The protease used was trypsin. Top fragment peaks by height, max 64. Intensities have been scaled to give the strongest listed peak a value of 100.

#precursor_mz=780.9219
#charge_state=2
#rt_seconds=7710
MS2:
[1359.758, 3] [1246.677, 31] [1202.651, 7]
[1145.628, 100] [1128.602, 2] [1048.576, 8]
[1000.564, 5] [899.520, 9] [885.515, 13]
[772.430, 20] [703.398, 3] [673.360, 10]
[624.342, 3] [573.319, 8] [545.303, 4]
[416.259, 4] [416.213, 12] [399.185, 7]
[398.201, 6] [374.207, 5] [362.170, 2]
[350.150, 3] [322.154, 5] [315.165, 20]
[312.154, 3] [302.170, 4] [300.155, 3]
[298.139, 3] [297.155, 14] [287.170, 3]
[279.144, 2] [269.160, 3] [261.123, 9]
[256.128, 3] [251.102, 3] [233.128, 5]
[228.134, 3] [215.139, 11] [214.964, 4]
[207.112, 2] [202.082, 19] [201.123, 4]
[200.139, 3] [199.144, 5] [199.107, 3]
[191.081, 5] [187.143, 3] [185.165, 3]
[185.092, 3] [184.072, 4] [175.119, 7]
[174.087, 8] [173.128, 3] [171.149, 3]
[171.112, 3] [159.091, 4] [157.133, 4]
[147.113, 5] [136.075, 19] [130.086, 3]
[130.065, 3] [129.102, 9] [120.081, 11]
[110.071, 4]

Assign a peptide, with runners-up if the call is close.
NSITPYIVQEIQR
Conf.: 0.99

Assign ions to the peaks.
136.075 immonium Y, 171.112 TP-CO internal, 173.128 SI-CO internal, 174.087 a2+, 175.119 y1+, 184.072 b2-H2O+, 187.143 IT-CO internal, 199.107 TP internal, 200.139 VQ-CO internal, 201.123 SI internal, 202.082 b2+, 215.139 IT internal, 228.134 VQ internal, 233.128 PY-CO internal, 261.123 PY internal, 287.170 a3+, 297.155 b3-H2O+, 298.139 b3-NH3+, 302.170 SIT internal, 315.165 b3+, 362.170 TPY internal, 374.207 PYI internal, 398.201 b4-H2O+, 399.185 b4-NH3+, 416.213 b4+, 416.259 y3+, 545.303 y4+, 573.319 y9++, 673.360 y5+, 772.430 y6+, 885.515 y7+, 1048.576 y8+, 1128.602 y9-NH3+, 1145.628 y9+, 1246.677 y10+, 1359.758 y11+

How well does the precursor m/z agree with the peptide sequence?
Computed m/z 780.9227, giving -1.0 ppm error.

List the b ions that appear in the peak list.
b2, b3 and b4.